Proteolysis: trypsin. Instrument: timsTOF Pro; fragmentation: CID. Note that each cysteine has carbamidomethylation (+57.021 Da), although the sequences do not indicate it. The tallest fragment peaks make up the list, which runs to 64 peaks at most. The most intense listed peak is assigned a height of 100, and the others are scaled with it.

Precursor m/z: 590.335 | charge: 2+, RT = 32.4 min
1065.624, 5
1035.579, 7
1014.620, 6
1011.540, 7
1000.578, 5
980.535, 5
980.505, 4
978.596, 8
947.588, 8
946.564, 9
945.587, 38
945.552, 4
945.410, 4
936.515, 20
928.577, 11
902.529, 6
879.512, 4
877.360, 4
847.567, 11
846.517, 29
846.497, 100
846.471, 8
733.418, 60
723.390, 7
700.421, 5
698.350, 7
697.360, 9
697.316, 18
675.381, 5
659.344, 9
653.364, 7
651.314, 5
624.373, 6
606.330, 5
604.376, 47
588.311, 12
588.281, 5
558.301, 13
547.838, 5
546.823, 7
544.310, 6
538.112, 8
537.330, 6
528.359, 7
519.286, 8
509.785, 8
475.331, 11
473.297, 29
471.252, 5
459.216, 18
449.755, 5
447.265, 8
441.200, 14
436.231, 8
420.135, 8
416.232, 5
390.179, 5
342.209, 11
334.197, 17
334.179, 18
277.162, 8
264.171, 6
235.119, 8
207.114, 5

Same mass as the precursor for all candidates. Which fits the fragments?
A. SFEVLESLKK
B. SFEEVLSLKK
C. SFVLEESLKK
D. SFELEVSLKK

SFVLEESLKK, candidate C.

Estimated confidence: 99%
Peaks accounted for: 846.50 y(7), 733.42 y(6), 604.38 y(5), 473.30 y(8) 2+, 334.18 b(3), 459.22 int(LEES), 558.30 b(5)-H2O, 475.33 y(4), 447.27 b(4), 546.82 y(9) 2+, 207.11 a(2), 471.25 int(VLEE), 945.55 y(8)